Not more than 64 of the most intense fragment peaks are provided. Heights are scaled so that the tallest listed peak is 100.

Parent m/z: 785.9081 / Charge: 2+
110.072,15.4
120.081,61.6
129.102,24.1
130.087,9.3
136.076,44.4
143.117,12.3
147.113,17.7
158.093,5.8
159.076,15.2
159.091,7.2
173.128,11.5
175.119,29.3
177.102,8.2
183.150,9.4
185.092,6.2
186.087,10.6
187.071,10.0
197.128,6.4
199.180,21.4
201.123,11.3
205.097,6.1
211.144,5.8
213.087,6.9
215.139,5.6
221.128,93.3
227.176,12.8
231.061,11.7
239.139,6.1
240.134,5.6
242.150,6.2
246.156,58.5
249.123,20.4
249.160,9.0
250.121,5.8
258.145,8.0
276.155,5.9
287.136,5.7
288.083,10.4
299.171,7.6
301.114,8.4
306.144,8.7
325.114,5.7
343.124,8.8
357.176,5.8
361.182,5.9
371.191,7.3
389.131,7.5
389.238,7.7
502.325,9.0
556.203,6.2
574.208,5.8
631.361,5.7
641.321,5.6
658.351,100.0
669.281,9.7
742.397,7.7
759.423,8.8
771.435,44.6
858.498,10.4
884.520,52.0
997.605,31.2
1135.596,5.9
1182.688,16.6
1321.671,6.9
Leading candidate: DDGTGQLLLPLSDAR (near certain)
Chemical formula: C66H111N19O25
Precursor error: +1.1 ppm
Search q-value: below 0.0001
Organism: Homo sapiens
Precursor neutral mass: 1569.802 Da
Interpreted peaks: 175.119: y1; 246.156: y2; 361.182: y3; 658.351: y6; 771.435: y7; 884.520: y8; 997.605: y9; 1182.688: y11; 231.061: b2; 288.083: b3; 389.131: b4; 574.208: b6; 158.093: y1-17; 641.321: y6-17; 556.203: b6-18; 669.281: b7-18; 287.136: internal TGQ; 299.171: internal GQL

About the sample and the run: The sample is from Homo sapiens. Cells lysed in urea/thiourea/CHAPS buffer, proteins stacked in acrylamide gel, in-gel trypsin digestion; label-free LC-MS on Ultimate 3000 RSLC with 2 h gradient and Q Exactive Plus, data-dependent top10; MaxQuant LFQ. Experimental condition: strain: UM-UC-3; material: cultured cells; genotype: HDAC5 overexpression (lentiviral); health: urothelial carcinoma; medium: DMEM GlutaMAX with 10% fetal calf serum. Digestion: trypsin. The data were collected using HCD fragmentation.